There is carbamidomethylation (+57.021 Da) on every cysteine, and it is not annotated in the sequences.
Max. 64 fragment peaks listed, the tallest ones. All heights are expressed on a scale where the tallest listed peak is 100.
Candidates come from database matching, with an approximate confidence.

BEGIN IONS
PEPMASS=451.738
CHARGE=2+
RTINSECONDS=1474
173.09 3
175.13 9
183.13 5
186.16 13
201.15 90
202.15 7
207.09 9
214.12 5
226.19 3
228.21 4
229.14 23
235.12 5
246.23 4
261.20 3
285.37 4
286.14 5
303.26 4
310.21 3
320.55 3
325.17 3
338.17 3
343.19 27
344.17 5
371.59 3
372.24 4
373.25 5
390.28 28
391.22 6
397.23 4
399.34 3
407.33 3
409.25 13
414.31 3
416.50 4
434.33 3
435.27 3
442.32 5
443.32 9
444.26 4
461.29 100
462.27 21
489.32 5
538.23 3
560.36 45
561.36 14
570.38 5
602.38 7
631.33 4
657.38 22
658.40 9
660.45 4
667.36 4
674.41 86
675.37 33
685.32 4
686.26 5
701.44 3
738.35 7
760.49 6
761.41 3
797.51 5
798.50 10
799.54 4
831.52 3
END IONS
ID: DLNVASQR - 99%
Modified residues: none; Elemental formula: C36H63N13O14; Explained intensity: 72%; Order taken from the database: D1-L2
Fragment matches: 461.29 y4, 201.15 a2, 674.41 y6, 560.36 y5, 675.37 y6 isotope, 390.28 y3, 343.19 b3, 229.14 b2, 657.38 y6-NH3, 462.27 y4 isotope, 561.36 y5 isotope, 175.13 y1, 658.40 y6-NH3 isotope, 391.22 y3 isotope, 442.32 b4, 373.25 y3-NH3, 286.14 y2-NH3, 372.24 y3-H2O, 303.26 y2, 414.31 a4, 325.17 b3-H2O

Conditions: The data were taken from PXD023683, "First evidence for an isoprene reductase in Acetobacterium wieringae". The sample: organism: enrichment culture (Acetobacterium wieringae and Comamonas sp.); material: cells; medium: H2/bicarbonate minimal medium; treatment: isoprene; time: 10 days. Protease for the digest: trypsin. Setup: Orbitrap Fusion Lumos, HCD. Fragment masses are of low resolution, good to about 0.5 m/z.